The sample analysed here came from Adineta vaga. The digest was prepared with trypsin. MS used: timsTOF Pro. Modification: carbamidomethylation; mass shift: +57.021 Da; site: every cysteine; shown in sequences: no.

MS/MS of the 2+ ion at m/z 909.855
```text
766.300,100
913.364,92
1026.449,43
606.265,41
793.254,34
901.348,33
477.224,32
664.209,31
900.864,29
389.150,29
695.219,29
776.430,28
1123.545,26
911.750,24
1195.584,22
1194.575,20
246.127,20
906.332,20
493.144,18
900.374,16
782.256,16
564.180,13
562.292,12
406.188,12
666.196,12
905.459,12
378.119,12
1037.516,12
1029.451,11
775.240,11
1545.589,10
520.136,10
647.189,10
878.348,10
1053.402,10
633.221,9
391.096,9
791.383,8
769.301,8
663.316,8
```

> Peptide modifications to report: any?
Negative.

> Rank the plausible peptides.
{"CLDCDELFCEACAR": "99%"}

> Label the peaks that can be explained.
ion	m/z
a2	246.127
b3	389.150
DCD internal	391.096
y3	406.188
y4	477.224
DCDE internal	520.136
y5	606.265
b5	664.209
y6	766.300
b6-H2O	775.240
b6	793.254
parent-NH3^2	901.348
b7	906.332
y7	913.364
y8	1026.449
b8	1053.402
y12	1545.589

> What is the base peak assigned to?
m/z 766.300 is assigned as y6, that is, the last 6 residues (CEACAR), charge 1+.

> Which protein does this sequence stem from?
FYVE-type domain-containing protein (XAT740_LOCUS23991, A0A814X6E4, Adineta ricciae), residues 205 to 218.

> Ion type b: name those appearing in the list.
b3, b5, b6, b7 and b8.

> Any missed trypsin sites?
No.